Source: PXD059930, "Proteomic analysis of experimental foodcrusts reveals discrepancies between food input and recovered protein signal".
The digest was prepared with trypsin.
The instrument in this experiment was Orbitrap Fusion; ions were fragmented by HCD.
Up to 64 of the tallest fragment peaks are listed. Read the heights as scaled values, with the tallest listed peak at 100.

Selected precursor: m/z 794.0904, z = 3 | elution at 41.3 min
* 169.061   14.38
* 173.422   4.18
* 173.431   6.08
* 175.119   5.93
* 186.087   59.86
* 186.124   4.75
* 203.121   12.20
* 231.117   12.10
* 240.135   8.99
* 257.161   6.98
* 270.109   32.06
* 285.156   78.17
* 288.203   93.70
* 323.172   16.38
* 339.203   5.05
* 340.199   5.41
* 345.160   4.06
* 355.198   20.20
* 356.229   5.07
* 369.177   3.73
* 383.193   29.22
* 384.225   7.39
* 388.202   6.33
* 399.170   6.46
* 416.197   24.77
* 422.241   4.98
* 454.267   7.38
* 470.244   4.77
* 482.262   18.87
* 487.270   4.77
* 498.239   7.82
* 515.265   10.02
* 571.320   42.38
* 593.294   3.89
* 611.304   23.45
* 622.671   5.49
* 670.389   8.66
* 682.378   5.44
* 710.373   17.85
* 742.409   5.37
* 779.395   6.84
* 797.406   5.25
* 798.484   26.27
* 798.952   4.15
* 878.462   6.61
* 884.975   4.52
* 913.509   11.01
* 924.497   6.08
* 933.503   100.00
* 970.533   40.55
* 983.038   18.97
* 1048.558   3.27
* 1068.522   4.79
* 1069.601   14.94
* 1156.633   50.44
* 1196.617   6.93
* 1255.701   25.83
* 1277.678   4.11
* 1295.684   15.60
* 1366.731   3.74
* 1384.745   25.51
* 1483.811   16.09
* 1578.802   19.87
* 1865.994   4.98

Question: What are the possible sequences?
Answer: ANVMVPGDIVEVSVGDKVPADIR 99%

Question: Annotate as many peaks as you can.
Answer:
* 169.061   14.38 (b2-NH3+)
* 173.422   4.18 (unknown)
* 173.431   6.08 (unknown)
* 175.119   5.93 (y1+)
* 186.087   59.86 (b2+)
* 186.124   4.75 (unknown)
* 203.121   12.20 (internal VM-CO)
* 231.117   12.10 (internal VM)
* 240.135   8.99 (unknown)
* 257.161   6.98 (a3+)
* 270.109   32.06 (internal PGD)
* 285.156   78.17 (b3+)
* 288.203   93.70 (y2+)
* 323.172   16.38 (unknown)
* 339.203   5.05 (unknown)
* 340.199   5.41 (unknown)
* 345.160   4.06 (internal NVM)
* 355.198   20.20 (unknown)
* 356.229   5.07 (unknown)
* 369.177   3.73 (internal VPGD)
* 383.193   29.22 (internal PGDI)
* 384.225   7.39 (unknown)
* 388.202   6.33 (a4+)
* 399.170   6.46 (b4-NH3+)
* 416.197   24.77 (b4+)
* 422.241   4.98 (unknown)
* 454.267   7.38 (unknown)
* 470.244   4.77 (unknown)
* 482.262   18.87 (internal PGDIV)
* 487.270   4.77 (a5+)
* 498.239   7.82 (b5-NH3+)
* 515.265   10.02 (b5+)
* 571.320   42.38 (y5+)
* 593.294   3.89 (unknown)
* 611.304   23.45 (internal PGDIVE)
* 622.671   5.49 (unknown)
* 670.389   8.66 (y6+)
* 682.378   5.44 (unknown)
* 710.373   17.85 (unknown)
* 742.409   5.37 (y14++)
* 779.395   6.84 (unknown)
* 797.406   5.25 (unknown)
* 798.484   26.27 (y7+)
* 798.952   4.15 (y15++)
* 878.462   6.61 (unknown)
* 884.975   4.52 (y17++)
* 913.509   11.01 (y8+)
* 924.497   6.08 (y18-H2O++)
* 933.503   100.00 (y18++)
* 970.533   40.55 (y9+)
* 983.038   18.97 (y19++)
* 1048.558   3.27 (y20++)
* 1068.522   4.79 (unknown)
* 1069.601   14.94 (y10+)
* 1156.633   50.44 (y11+)
* 1196.617   6.93 (unknown)
* 1255.701   25.83 (y12+)
* 1277.678   4.11 (unknown)
* 1295.684   15.60 (unknown)
* 1366.731   3.74 (y13-H2O+)
* 1384.745   25.51 (y13+)
* 1483.811   16.09 (y14+)
* 1578.802   19.87 (unknown)
* 1865.994   4.98 (y18+)